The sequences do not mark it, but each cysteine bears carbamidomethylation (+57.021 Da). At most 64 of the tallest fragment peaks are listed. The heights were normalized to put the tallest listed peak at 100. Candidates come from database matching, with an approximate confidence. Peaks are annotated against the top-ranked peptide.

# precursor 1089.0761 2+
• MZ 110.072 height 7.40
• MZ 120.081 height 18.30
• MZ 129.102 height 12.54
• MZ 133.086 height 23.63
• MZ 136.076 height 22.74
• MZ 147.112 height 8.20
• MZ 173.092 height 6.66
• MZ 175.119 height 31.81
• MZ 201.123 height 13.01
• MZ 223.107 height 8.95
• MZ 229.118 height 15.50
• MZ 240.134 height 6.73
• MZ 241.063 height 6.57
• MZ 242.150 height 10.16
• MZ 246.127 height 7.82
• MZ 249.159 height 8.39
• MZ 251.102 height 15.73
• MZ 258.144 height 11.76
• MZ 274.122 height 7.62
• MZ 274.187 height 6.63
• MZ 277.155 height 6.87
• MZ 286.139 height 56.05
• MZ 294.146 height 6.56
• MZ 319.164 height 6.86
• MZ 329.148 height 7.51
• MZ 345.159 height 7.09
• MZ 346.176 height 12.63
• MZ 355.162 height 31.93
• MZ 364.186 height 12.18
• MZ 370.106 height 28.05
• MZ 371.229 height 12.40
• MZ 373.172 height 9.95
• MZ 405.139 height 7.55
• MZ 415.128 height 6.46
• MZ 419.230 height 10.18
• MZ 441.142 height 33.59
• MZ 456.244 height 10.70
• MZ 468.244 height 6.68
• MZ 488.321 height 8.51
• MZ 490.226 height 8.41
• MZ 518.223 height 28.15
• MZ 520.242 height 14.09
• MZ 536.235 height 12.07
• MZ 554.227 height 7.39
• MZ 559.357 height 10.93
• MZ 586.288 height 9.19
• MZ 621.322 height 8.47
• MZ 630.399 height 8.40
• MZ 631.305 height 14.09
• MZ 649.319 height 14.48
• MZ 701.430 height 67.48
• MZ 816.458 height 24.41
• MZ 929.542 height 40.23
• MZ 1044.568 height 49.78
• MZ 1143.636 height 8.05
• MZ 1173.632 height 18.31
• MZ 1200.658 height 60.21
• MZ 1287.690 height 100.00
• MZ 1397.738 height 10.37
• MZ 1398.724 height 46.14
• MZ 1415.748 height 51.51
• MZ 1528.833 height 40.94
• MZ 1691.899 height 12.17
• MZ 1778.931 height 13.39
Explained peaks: 175.119: y1 +R, 274.187: y2 +V, 488.321: y4 +TL, 559.357: y5 +A, 630.399: y6 +A, 701.430: y7 +A, 816.458: y8 +D, 929.542: y9 +I, 1044.568: y10 +D, 1143.636: y11 +V, 1200.658: y12 +G, 1287.690: y13 +S, 1415.748: y14 +Q, 1528.833: y15 +L, 1691.899: y16 +Y, 1778.931: y17 +S, 229.118: b2 +IN(+0.98), 286.139: b3 +G, 649.319: b6 +LSY, 1397.738: y14-H2O, 1398.724: y14-NH3, 468.244: b5-H2O, 631.305: b6-H2O, 201.123: a2, 258.144: a3, 621.322: a6, 173.092: int. AT, 223.107: int. SY-CO, 242.150: int. LQ, 249.159: int. YL-CO, 251.102: int. SY, 277.155: int. YL, 329.148: int. DAAA, 346.176: int. LSY-H2O, 364.186: int. LSY, 373.172: int. N(+0.98)GLS, 136.076: imm Y
Likeliest peptide: IN(+0.98)GLSYLQSGVDIDAAATLVR (prob. 0.95)
Molecular formula: C95H157N25O33; Precursor error: +0.0 ppm; Intensity explained: 70%; Neutral mass: 2176.138 Da

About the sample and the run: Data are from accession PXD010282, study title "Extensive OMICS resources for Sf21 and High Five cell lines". Species listed for the study: Spodoptera frugiperda and Trichoplusia ni. Sample details: strain: Sf21; material: cells; extract: tryptic peptides, high pH reversed-phase prefractionated; method: MaxQuant Andromeda peak list, HCD FTMS. The sample was digested using trypsin. The software merged each recognised isotope cluster into one peak at charge 1.